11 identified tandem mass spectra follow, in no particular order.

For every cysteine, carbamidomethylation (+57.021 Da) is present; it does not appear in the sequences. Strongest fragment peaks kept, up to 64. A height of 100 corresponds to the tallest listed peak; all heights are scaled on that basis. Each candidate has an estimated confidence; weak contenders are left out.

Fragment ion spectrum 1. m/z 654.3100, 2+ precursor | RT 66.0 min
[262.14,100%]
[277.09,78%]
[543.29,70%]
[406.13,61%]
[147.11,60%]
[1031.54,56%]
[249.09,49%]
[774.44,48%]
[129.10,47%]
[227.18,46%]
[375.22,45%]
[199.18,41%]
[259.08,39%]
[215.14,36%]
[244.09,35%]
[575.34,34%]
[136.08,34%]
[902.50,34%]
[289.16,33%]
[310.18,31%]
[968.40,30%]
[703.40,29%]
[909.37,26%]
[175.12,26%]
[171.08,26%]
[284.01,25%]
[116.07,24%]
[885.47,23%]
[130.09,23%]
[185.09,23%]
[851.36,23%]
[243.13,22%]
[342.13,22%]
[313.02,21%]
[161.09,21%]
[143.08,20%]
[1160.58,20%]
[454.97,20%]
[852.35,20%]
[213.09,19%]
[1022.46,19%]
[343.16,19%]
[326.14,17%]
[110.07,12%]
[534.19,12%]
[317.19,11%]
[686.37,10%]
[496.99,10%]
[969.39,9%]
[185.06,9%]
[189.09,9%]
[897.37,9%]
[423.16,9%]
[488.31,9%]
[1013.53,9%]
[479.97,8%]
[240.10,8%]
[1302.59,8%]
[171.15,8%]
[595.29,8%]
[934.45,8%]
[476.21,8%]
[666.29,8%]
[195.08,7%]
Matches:
#1 M[Oxidation]EEQAQSLIDK	0.99
Peak annotations:
| m/z | ion |
|---|---|
| 147.11 | y1 +K |
| 262.14 | y2 +D |
| 375.22 | y3 +I |
| 488.31 | y4 +L |
| 575.34 | y5 +S |
| 703.40 | y6 +Q |
| 774.44 | y7 +A |
| 902.50 | y8 +Q |
| 1031.54 | y9 +E |
| 1160.58 | y10 +E |
| 277.09 | b2 +M[Oxidation]E |
| 406.13 | b3 +E |
| 534.19 | b4 +Q |
| 129.10 | y1-H2O |
| 130.09 | y1-NH3 |
| 686.37 | y6-NH3 |
| 885.47 | y8-NH3 |
| 1013.53 | y9-H2O |
| 213.09 | b2-CH4SO |
| 259.08 | b2-H2O |
| 342.13 | b3-CH4SO |
| 249.09 | a2 |
| 199.18 | int LI-CO |
| 227.18 | int LI |

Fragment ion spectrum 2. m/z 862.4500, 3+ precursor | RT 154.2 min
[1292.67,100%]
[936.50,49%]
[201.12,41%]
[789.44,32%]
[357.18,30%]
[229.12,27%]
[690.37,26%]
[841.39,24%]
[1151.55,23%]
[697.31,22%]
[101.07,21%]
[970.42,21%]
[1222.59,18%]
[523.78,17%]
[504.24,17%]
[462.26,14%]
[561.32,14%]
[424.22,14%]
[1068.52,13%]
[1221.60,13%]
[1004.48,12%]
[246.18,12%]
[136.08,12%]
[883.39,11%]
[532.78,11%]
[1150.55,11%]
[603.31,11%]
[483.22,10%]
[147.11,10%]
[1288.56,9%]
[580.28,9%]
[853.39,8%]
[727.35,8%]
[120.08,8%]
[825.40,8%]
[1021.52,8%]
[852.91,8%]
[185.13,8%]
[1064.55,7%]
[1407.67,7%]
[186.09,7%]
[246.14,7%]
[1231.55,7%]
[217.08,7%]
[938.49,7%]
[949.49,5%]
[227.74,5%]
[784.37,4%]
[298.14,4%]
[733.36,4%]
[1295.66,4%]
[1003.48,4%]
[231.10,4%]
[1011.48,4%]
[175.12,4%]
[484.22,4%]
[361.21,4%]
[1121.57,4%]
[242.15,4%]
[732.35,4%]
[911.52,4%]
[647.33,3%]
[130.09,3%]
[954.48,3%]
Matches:
#1 [Acetyl]-GTPRSDTVPSPRDLQFVEVTDVK	0.99
Peak annotations:
| m/z | ion |
|---|---|
| 147.11 | y1 +K |
| 246.18 | y2 +V |
| 361.21 | y3 +D |
| 462.26 | y4 +T |
| 561.32 | y5 +V |
| 690.37 | y6 +E |
| 789.44 | y7 +V |
| 936.50 | y8 +F |
| 1064.55 | y9 +Q |
| 532.78 | y9++ |
| 1292.67 | y11 +DL |
| 298.14 | b3 +[Acetyl]-GTP |
| 647.33 | b12++ |
| 825.40 | b15++ +DLQ |
| 130.09 | y1-NH3 |
| 523.78 | y9-H2O++ |
| 1004.48 | b18-NH3++ |
| 201.12 | int TV |
| 217.08 | int DT |
| 229.12 | int DL |
| 242.15 | int LQ |
| 357.18 | int DLQ |
| 504.24 | int DLQF |
| 101.07 | imm Q |
| 120.08 | imm F |

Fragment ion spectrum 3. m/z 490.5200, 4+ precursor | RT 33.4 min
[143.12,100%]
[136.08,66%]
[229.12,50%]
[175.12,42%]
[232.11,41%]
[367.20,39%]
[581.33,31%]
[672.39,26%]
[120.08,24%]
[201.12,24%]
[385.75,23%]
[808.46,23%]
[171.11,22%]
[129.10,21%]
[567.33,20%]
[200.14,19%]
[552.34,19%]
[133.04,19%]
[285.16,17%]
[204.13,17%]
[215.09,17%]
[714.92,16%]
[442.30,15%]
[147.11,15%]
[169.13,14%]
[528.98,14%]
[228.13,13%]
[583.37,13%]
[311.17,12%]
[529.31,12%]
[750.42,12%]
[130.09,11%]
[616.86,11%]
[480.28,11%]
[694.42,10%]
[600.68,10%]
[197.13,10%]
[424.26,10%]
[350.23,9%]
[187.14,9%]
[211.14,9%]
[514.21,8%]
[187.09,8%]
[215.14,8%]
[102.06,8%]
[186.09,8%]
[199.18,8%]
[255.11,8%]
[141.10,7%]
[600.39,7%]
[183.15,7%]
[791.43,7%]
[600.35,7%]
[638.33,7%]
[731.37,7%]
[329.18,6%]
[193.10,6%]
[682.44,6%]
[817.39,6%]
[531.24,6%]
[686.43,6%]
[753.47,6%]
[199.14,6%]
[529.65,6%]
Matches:
#1 CVDRPVEGYLAVAVVRR	0.99
Peak annotations:
| m/z | ion |
|---|---|
| 175.12 | y1 +R |
| 600.39 | y5 |
| 350.23 | y6++ +V |
| 385.75 | y7++ +A |
| 442.30 | y8++ +L |
| 552.34 | y10++ +GY |
| 616.86 | y11++ +E |
| 714.92 | y13++ +PV |
| 528.98 | y14+++ +R |
| 567.33 | y15+++ +D |
| 600.35 | y16+++ +V |
| 531.24 | b4 |
| 583.37 | y5-NH3 |
| 682.44 | y6-NH3 |
| 753.47 | y7-NH3 |
| 514.21 | b4-NH3 |
| 133.04 | a1 |
| 232.11 | a2 |
| 102.06 | imm E |
| 136.08 | imm Y |
| 600.68 | y16+++ isotope |

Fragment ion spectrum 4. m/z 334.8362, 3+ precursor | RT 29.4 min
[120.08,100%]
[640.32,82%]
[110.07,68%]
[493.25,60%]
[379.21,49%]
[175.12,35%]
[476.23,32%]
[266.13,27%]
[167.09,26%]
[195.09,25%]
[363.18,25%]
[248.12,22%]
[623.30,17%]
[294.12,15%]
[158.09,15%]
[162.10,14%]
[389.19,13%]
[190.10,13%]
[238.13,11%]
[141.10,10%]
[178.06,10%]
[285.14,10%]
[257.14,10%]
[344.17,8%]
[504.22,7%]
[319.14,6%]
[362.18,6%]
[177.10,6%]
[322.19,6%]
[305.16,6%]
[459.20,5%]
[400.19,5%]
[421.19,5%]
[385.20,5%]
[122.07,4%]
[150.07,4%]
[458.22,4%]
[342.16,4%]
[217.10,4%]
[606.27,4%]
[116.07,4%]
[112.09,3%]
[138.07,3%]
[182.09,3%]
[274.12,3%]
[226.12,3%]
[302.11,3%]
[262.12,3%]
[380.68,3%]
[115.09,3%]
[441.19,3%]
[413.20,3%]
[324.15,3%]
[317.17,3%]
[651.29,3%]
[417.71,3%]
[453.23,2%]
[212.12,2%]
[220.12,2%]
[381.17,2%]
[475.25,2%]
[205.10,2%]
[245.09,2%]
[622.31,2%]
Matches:
#1 PAGHFNGFR	0.99
Peak annotations:
| m/z | ion |
|---|---|
| 175.12 | y1 +R |
| 322.19 | y2 +F |
| 379.21 | y3 +G |
| 493.25 | y4 +N |
| 640.32 | y5 +F |
| 389.19 | y6++ +H |
| 417.71 | y7++ +G |
| 453.23 | y8++ +A |
| 226.12 | b3 +PAG |
| 363.18 | b4 +H |
| 182.09 | b4++ |
| 158.09 | y1-NH3 |
| 305.16 | y2-NH3 |
| 362.18 | y3-NH3 |
| 475.25 | y4-H2O |
| 476.23 | y4-NH3 |
| 623.30 | y5-NH3 |
| 380.68 | y6-NH3++ |
| 141.10 | a2 |
| 167.09 | int GH-CO |
| 177.10 | int GF-CO |
| 195.09 | int GH |
| 205.10 | int GF |
| 257.14 | int HF-CO |
| 262.12 | int FN |
| 266.13 | int AGH |
| 285.14 | int HF |
| 319.14 | int FNG |
| 342.16 | int GHF |
| 413.20 | int AGHF |
| 110.07 | imm H |
| 112.09 | imm R-NH3 |
| 120.08 | imm F |

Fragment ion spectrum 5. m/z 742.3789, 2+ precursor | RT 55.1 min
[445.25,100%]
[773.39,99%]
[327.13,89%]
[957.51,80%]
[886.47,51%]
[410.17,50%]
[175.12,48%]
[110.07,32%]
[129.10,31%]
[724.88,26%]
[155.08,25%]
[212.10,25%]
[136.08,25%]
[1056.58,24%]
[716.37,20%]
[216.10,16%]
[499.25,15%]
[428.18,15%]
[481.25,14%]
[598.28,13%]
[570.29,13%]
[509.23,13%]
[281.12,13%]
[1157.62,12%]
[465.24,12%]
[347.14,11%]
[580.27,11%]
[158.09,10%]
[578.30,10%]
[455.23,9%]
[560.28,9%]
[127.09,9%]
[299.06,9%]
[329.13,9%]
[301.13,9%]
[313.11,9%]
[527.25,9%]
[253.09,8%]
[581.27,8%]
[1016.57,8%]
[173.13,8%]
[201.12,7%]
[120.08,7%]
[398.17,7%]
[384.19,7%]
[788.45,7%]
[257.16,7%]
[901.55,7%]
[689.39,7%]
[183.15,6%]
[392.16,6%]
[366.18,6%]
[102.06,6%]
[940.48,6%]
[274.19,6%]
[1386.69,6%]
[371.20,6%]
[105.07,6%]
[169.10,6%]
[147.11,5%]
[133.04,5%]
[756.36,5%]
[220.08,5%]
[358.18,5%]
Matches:
#1 PGGDTVAIGGVDGNVR	0.99
Peak annotations:
| m/z | ion |
|---|---|
| 175.12 | y1 +R |
| 274.19 | y2 +V |
| 445.25 | y4 +GN |
| 560.28 | y5 +D |
| 716.37 | y7 +GV |
| 773.39 | y8 +G |
| 886.47 | y9 +I |
| 957.51 | y10 +A |
| 1056.58 | y11 +V |
| 1157.62 | y12 +T |
| 1386.69 | y15 +GGD |
| 155.08 | b2 +PG |
| 212.10 | b3 +G |
| 327.13 | b4 +D |
| 428.18 | b5 +T |
| 527.25 | b6 +V |
| 598.28 | b7 +A |
| 158.09 | y1-NH3 |
| 257.16 | y2-NH3 |
| 371.20 | y3-NH3 |
| 756.36 | y8-NH3 |
| 940.48 | y10-NH3 |
| 410.17 | b5-H2O |
| 509.23 | b6-H2O |
| 580.27 | b7-H2O |
| 127.09 | a2 |
| 499.25 | a6 |
| 570.29 | a7 |
| 173.13 | int TV-CO |
| 201.12 | int TV |

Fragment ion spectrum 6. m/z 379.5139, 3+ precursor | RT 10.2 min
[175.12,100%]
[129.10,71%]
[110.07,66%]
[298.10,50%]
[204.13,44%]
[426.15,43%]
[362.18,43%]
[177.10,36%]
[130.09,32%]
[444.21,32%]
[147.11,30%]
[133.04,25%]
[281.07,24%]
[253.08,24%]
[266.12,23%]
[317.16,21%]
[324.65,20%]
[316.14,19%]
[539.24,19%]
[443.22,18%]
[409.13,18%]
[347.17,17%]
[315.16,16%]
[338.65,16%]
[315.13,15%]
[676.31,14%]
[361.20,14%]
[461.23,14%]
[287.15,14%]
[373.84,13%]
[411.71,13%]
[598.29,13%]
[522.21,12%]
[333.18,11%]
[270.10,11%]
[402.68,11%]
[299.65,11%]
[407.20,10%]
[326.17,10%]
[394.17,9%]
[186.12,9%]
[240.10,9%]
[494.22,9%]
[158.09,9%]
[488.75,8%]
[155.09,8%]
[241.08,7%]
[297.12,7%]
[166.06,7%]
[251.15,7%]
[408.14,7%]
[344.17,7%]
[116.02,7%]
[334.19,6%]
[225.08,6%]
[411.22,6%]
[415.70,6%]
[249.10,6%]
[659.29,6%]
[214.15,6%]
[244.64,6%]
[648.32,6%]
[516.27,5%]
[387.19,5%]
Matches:
#1 CHQLHQEGK	0.99
Peak annotations:
| m/z | ion |
|---|---|
| 147.11 | y1 +K |
| 204.13 | y2 +G |
| 333.18 | y3 +E |
| 461.23 | y4 +Q |
| 598.29 | y5 +H |
| 299.65 | y5++ |
| 488.75 | y8++ +HQL |
| 326.17 | y8+++ |
| 298.10 | b2 +CH |
| 426.15 | b3 +Q |
| 539.24 | b4 +L |
| 338.65 | b5++ +H |
| 402.68 | b6++ +Q |
| 129.10 | y1-H2O |
| 130.09 | y1-NH3 |
| 186.12 | y2-H2O |
| 315.16 | y3-H2O |
| 443.22 | y4-H2O |
| 444.21 | y4-NH3 |
| 411.22 | y7-H2O++ |
| 411.71 | y7-NH3++ |
| 408.14 | b3-H2O |
| 409.13 | b3-NH3 |
| 522.21 | b4-NH3 |
| 394.17 | b6-NH3++ |
| 133.04 | a1 |
| 270.10 | a2 |
| 373.84 | parent-NH3+++ |
| 251.15 | int LH |
| 266.12 | int HQ |
| 297.12 | int QEG-H2O |
| 315.13 | int QEG |
| 516.27 | int HQLH |
| 110.07 | imm H |

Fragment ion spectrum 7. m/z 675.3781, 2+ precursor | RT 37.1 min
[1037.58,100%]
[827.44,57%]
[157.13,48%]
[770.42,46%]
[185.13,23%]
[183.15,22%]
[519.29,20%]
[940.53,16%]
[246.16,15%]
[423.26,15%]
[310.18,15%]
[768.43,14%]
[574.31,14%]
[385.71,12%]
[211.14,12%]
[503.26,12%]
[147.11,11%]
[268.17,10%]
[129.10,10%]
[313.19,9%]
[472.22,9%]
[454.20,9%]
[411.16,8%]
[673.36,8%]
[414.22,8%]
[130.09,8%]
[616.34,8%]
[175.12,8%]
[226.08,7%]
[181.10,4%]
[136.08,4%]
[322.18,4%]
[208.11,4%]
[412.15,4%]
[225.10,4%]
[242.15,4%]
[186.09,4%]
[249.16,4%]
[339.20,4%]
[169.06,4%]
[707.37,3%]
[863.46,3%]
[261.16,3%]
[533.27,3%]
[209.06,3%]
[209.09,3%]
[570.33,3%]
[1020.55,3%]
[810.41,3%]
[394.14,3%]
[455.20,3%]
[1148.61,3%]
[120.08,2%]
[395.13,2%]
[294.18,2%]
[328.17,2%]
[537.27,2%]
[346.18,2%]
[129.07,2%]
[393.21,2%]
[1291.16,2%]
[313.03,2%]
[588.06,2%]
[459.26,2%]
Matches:
#1 ALQPLGPGLQEAR	0.90
Peak annotations:
| m/z | ion |
|---|---|
| 175.12 | y1 +R |
| 246.16 | y2 +A |
| 503.26 | y4 +QE |
| 616.34 | y5 +L |
| 673.36 | y6 +G |
| 770.42 | y7 +P |
| 385.71 | y7++ |
| 827.44 | y8 +G |
| 414.22 | y8++ |
| 940.53 | y9 +L |
| 1037.58 | y10 +P |
| 519.29 | y10++ |
| 185.13 | b2 +AL |
| 313.19 | b3 +Q |
| 810.41 | y8-NH3 |
| 1020.55 | y10-NH3 |
| 1148.61 | y11-NH3 |
| 574.31 | y11-H2O++ |
| 393.21 | b4-NH3 |
| 157.13 | a2 |
| 183.15 | int PL-CO |
| 211.14 | int PL |
| 242.15 | int LQ |
| 268.17 | int PLG |
| 339.20 | int LQP |

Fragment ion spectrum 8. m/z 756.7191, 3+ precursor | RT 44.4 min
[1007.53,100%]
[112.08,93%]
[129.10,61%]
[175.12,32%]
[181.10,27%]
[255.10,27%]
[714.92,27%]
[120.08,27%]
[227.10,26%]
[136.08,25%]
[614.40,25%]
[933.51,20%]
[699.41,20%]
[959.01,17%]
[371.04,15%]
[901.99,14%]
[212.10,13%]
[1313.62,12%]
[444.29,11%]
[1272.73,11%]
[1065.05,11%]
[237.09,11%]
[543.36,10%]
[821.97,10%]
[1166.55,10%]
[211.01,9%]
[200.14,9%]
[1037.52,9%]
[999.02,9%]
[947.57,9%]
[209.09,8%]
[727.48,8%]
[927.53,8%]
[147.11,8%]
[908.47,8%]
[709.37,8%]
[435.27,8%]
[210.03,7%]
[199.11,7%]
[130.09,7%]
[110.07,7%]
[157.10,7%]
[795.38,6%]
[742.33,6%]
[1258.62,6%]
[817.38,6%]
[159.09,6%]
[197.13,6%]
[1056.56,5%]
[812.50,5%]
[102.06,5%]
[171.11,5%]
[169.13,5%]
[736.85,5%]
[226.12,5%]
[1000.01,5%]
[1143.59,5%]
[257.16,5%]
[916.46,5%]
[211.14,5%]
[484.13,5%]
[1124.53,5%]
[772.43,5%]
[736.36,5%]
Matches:
#1 [Acetyl]-PDPNCVDRPVEGYLAVAVVR	0.99
Peak annotations:
| m/z | ion |
|---|---|
| 175.12 | y1 +R |
| 444.29 | y4 +AVV |
| 543.36 | y5 +V |
| 614.40 | y6 +A |
| 727.48 | y7 +L |
| 947.57 | y9 +GY |
| 1272.73 | y12 +PVE |
| 714.92 | y13++ +R |
| 772.43 | y14++ +D |
| 821.97 | y15++ +V |
| 901.99 | y16++ +C |
| 959.01 | y17++ +N |
| 1007.53 | y18++ +P |
| 1065.05 | y19++ +D |
| 255.10 | b2 +[Acetyl]-PD |
| 257.16 | y2-NH3 |
| 999.02 | y18-NH3++ |
| 237.09 | b2-H2O |
| 112.08 | a1 |
| 227.10 | a2 |
| 169.13 | int PV-CO |
| 171.11 | int AV |
| 197.13 | int PV |
| 212.10 | int PN |
| 742.33 | int PNCVDR |
| 102.06 | imm E |
| 136.08 | imm Y |

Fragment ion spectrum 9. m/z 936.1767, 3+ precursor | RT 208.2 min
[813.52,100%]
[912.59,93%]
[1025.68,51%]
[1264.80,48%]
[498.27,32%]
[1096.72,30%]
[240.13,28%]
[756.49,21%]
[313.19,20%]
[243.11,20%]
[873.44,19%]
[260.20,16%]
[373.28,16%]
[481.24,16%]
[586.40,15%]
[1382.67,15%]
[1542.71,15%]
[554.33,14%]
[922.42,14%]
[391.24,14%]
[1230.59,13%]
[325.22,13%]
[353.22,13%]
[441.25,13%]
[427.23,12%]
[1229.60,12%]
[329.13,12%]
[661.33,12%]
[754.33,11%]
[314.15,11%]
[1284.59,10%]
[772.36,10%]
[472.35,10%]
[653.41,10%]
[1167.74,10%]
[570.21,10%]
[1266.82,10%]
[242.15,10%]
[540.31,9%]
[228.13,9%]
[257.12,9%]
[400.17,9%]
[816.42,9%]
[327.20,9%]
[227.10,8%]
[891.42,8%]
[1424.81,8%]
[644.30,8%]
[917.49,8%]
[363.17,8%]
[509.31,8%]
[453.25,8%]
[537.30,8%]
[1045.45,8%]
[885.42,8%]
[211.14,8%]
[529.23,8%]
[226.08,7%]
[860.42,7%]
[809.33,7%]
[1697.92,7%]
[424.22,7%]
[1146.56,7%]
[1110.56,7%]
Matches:
#1 ALQNAYQAIHSGQCPAAIVGGINVLLK	0.99
Peak annotations:
| m/z | ion |
|---|---|
| 260.20 | y2 +LK |
| 373.28 | y3 +L |
| 472.35 | y4 +V |
| 586.40 | y5 +N |
| 756.49 | y7 +GI |
| 813.52 | y8 +G |
| 912.59 | y9 +V |
| 1025.68 | y10 +I |
| 1096.72 | y11 +A |
| 1167.74 | y12 +A |
| 1264.80 | y13 +P |
| 1424.81 | y14 +C |
| 917.49 | y18++ |
| 313.19 | b3 +ALQ |
| 427.23 | b4 +N |
| 498.27 | b5 +A |
| 661.33 | b6 +Y |
| 860.42 | b8 +QA |
| 1110.56 | b10 +IH |
| 1382.67 | b13 +SGQ |
| 1542.71 | b14 +C |
| 891.42 | b17++ +PAA |
| 481.24 | b5-NH3 |
| 644.30 | b6-NH3 |
| 772.36 | b7-NH3 |
| 228.13 | int IN |
| 240.13 | int PAA |
| 242.15 | int LQ |
| 243.11 | int QN |
| 314.15 | int QNA |
| 327.20 | int INV |
| 329.13 | int CPA |
| 353.22 | int PAAI |
| 363.17 | int AYQ |
| 400.17 | int CPAA |
| 509.31 | int PAAIVG |

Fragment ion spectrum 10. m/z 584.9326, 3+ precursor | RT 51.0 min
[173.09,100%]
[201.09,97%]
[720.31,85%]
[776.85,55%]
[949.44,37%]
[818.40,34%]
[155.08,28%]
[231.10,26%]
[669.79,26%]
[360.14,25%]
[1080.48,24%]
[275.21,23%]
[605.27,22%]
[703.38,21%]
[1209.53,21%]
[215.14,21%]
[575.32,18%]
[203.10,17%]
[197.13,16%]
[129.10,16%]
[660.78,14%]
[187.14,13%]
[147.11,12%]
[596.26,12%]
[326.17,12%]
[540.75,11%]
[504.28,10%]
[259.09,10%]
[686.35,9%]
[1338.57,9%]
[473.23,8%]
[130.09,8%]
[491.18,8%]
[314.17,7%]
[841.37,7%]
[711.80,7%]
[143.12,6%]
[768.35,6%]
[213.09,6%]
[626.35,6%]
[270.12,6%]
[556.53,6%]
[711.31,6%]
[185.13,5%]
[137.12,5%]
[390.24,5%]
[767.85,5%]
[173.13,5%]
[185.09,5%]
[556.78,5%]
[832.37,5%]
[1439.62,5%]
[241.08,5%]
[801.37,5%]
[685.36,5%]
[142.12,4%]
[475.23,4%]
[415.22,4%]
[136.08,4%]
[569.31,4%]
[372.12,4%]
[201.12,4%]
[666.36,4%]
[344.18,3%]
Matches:
#1 AEITEEMMDQANDKK	0.99
Peak annotations:
| m/z | ion |
|---|---|
| 147.11 | y1 +K |
| 275.21 | y2 +K |
| 390.24 | y3 +D |
| 504.28 | y4 +N |
| 575.32 | y5 +A |
| 703.38 | y6 +Q |
| 818.40 | y7 +D |
| 949.44 | y8 +M |
| 475.23 | y8++ |
| 1080.48 | y9 +M |
| 540.75 | y9++ |
| 1209.53 | y10 +E |
| 605.27 | y10++ |
| 1338.57 | y11 +E |
| 669.79 | y11++ |
| 1439.62 | y12 +T |
| 720.31 | y12++ |
| 776.85 | y13++ +I |
| 841.37 | y14++ +E |
| 201.09 | b2 +AE |
| 314.17 | b3 +I |
| 415.22 | b4 +T |
| 129.10 | y1-H2O |
| 130.09 | y1-NH3 |
| 685.36 | y6-H2O |
| 686.35 | y6-NH3 |
| 801.37 | y7-NH3 |
| 596.26 | y10-H2O++ |
| 660.78 | y11-H2O++ |
| 711.31 | y12-H2O++ |
| 711.80 | y12-NH3++ |
| 767.85 | y13-H2O++ |
| 768.35 | y13-NH3++ |
| 832.37 | y14-H2O++ |
| 173.09 | a2 |
| 187.14 | int IT-CO |
| 197.13 | int IT-H2O |
| 203.10 | int TE-CO |
| 213.09 | int TE-H2O |
| 215.14 | int IT |
| 231.10 | int TE |
| 241.08 | int EE-H2O |
| 259.09 | int EE |
| 326.17 | int EIT-H2O |
| 344.18 | int EIT |
| 360.14 | int TEE |
| 473.23 | int EITE |
| 491.18 | int TEEM |

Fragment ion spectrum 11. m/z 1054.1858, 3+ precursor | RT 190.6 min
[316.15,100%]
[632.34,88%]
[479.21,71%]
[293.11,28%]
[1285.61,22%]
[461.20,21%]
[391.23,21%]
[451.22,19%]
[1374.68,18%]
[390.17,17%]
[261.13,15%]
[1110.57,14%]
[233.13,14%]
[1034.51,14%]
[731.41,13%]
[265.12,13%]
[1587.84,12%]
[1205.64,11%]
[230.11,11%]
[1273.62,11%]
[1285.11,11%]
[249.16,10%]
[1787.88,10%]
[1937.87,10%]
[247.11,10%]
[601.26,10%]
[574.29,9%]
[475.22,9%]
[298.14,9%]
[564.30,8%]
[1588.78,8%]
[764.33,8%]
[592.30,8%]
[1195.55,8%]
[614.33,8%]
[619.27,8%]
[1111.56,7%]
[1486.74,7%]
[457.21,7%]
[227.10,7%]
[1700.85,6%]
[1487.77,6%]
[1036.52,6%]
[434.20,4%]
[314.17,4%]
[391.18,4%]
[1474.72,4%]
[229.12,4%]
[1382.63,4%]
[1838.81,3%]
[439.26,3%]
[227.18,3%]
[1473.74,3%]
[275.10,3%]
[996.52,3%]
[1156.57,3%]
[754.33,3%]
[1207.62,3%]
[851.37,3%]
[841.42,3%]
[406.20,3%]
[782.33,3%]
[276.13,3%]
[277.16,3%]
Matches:
#1 SVEYIPYEAGTYSLNVTYGGHQVPGSPFK	0.90
Peak annotations:
| m/z | ion |
|---|---|
| 391.23 | y3 +PFK |
| 632.34 | y6 +PGS |
| 731.41 | y7 +V |
| 996.52 | y9 +HQ |
| 1110.57 | y11 +GG |
| 1273.62 | y12 +Y |
| 1374.68 | y13 +T |
| 1473.74 | y14 +V |
| 1700.85 | y16 +LN |
| 1787.88 | y17 +S |
| 1285.11 | y24++ |
| 316.15 | b3 +SVE |
| 479.21 | b4 +Y |
| 592.30 | b5 +I |
| 277.16 | y2-NH3 |
| 614.33 | y6-H2O |
| 1036.52 | y10-NH3 |
| 298.14 | b3-H2O |
| 461.20 | b4-H2O |
| 574.29 | b5-H2O |
| 451.22 | a4 |
| 564.30 | a5 |
| 229.12 | int VE |
| 230.11 | int AGT |
| 233.13 | int PY-CO |
| 247.11 | int TY-H2O |
| 261.13 | int PY |
| 265.12 | int TY |
| 275.10 | int EY-H2O |
| 293.11 | int EY |
| 390.17 | int PYE |
| 406.20 | int EYI |
| 619.27 | int PYEAGT |
| 1285.61 | y24++ isotope |

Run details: Sample source (organism): Homo sapiens. The technique used to fragment the peptides was HCD.